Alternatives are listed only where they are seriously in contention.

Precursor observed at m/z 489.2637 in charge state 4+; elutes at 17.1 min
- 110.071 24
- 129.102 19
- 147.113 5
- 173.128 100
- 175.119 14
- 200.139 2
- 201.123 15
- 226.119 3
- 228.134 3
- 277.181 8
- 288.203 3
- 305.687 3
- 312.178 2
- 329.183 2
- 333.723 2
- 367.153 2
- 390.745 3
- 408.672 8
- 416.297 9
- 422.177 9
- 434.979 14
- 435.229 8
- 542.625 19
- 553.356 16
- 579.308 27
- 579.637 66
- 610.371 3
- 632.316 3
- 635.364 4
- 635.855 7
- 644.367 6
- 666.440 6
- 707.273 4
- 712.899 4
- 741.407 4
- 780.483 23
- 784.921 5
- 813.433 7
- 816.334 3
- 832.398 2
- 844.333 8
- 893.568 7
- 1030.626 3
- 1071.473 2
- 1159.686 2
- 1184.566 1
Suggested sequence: TVQGSGHQEHINIHKLR
ID confidence: almost certain
Modified residues: none
Monoisotopic mass: 1953.0293 Da
Share of listed intensity explained: 60%
Bonds covered: 14 of 16
Observed mass: 1953.026 Da
Peaks accounted for: 175.119 (y1), 288.203 (y2), 416.297 (y3), 553.356 (y4), 277.181 (y4^2), 666.440 (y5), 333.723 (y5^2), 780.483 (y6), 390.745 (y6^2), 893.568 (y7), 1030.626 (y8), 644.367 (y10^2), 712.899 (y11^2), 741.407 (y12^2), 784.921 (y13^2), 813.433 (y14^2), 542.625 (y14^3), 201.123 (b2), 329.183 (b3), 200.139 (y3-NH3^2), 635.364 (y10-H2O^2), 635.855 (y10-NH3^2), 173.128 (a2), 228.134 (int. VQ), 110.071 (imm H)

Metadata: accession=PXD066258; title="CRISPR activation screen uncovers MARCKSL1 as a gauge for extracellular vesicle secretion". This one is from Homo sapiens. Proteins were cut into peptides with trypsin. Note that fragmentation was by HCD.